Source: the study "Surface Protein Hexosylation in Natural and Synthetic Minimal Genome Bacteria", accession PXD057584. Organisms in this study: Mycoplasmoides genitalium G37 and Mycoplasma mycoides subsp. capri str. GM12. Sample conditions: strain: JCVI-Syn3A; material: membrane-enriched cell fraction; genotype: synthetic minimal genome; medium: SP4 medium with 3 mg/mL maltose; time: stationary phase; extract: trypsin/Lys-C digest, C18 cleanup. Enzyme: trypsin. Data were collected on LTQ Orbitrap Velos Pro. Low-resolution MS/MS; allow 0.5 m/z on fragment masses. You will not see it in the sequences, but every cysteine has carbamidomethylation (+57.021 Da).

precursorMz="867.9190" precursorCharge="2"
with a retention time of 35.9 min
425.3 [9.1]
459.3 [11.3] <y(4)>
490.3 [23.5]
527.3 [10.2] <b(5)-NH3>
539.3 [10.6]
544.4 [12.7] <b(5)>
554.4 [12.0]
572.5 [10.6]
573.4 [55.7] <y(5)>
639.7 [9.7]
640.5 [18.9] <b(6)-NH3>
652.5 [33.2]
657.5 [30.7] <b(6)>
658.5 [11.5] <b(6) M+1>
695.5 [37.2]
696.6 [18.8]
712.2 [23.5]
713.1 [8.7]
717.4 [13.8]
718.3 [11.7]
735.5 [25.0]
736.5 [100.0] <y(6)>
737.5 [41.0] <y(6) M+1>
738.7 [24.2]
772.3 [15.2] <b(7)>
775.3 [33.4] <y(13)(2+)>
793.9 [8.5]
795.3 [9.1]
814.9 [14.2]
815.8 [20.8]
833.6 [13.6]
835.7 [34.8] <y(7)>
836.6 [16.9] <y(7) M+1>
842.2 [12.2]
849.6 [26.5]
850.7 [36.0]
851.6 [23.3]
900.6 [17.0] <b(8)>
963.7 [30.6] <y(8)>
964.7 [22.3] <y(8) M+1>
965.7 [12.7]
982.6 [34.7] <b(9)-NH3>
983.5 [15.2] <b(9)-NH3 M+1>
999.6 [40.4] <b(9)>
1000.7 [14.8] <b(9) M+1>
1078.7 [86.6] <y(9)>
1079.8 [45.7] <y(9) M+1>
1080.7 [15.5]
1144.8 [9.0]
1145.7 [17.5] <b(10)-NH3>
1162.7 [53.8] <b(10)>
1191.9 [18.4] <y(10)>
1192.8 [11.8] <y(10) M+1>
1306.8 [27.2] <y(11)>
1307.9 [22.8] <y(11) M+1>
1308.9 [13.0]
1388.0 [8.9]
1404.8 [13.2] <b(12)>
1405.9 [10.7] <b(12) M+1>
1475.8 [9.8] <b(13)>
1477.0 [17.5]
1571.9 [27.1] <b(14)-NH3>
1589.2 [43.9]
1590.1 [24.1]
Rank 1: DANQDIDQVYNQAIK
Assignment confidence: 0.99
Mods: none
Monoisotopic mass: 1733.8220 Da
Share of listed intensity explained: 61%
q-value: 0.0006
Measured neutral mass: 1733.823 Da
Peptide ends: one end was not made by the enzyme
Stretches of unproven order: D1-A2, N3-Q4, I14-K15